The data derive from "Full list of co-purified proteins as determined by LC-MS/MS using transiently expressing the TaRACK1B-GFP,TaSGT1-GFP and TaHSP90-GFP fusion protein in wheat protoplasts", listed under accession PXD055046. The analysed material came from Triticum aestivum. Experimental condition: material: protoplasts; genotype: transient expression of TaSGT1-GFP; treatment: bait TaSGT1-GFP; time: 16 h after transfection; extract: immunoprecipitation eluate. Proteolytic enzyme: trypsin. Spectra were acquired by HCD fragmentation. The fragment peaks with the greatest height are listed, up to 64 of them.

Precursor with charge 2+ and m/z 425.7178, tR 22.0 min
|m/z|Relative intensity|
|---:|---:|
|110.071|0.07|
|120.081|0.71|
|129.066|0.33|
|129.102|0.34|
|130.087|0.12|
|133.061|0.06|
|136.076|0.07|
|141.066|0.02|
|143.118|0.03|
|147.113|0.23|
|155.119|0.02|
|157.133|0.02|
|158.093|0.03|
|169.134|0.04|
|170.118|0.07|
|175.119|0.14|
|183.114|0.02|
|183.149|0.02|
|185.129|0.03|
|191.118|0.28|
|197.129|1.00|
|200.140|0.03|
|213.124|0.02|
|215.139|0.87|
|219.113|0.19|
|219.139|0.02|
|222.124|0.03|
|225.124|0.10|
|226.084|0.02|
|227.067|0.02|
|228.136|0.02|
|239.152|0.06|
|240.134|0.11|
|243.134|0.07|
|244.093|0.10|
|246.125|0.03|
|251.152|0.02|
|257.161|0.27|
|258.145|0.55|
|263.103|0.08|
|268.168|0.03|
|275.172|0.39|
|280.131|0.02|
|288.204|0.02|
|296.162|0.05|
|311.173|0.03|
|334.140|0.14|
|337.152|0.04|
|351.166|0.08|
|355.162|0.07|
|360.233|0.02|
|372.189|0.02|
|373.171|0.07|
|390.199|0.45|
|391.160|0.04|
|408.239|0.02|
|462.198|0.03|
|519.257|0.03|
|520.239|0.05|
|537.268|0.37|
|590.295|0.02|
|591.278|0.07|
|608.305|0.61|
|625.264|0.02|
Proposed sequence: EIAFDQK
Reliability: high
Modified residues: none; Monoisotopic mass: 849.4232 Da; Intensity explained: 71%; Measured neutral mass: 849.421 Da
Labelled peaks: 120.081 Imm-F | 129.102 y1-H2O | 130.087 y1-NH3 | 147.113 y1 | 157.133 internal-IA-CO | 185.129 internal-IA | 191.118 internal-AF-CO | 215.139 a2 | 219.113 internal-AF | 225.124 b2-H2O | 243.134 b2 | 244.093 internal-DQ | 257.161 y2-H2O | 258.145 y2-NH3 | 263.103 internal-FD | 275.172 y2 | 296.162 b3-H2O | 334.140 internal-AFD | 372.189 y3-H2O | 373.171 y3-NH3 | 390.199 y3 | 391.160 internal-FDQ | 462.198 internal-AFDQ | 519.257 y4-H2O | 520.239 y4-NH3 | 537.268 y4 | 590.295 y5-H2O | 591.278 y5-NH3 | 608.305 y5